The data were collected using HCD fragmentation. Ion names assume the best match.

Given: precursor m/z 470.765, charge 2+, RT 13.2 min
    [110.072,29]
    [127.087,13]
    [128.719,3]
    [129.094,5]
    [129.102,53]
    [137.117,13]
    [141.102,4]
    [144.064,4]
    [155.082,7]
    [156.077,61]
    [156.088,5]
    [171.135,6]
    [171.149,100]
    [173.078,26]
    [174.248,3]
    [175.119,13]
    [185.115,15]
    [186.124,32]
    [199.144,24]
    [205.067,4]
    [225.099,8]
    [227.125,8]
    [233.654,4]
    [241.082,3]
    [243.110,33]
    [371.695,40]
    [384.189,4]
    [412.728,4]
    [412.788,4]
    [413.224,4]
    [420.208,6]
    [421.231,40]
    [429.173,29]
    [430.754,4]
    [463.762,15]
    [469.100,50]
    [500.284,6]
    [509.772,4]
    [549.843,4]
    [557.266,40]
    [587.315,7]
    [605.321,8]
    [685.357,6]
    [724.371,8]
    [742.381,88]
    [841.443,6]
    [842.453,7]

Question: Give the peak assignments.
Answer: 110.072 = H immonium | 156.077 = y1 | 171.149 = a2 | 186.124 = internal GK | 199.144 = b2 | 225.099 = y2-H2O | 243.110 = y2 | 371.695 = y7^2+ | 421.231 = y8^2+ | 429.173 = y4 | 557.266 = y5 | 685.357 = y6 | 724.371 = y7-H2O | 742.381 = y7 | 841.443 = y8 | 842.453 = y8 isotope

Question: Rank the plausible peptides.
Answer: VVGKKGESH
Match probability: 0.99

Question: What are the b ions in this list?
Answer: b2.

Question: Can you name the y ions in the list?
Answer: y1, y2, y4, y5, y6, y7 and y8.

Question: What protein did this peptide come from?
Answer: Thioredoxin-like protein 1 (TXNL1, O43396), residues 281 to 289.

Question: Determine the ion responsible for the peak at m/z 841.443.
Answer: The peak at m/z 841.443 comes from y8, that is, the last 8 residues (VGKKGESH), charge 1+.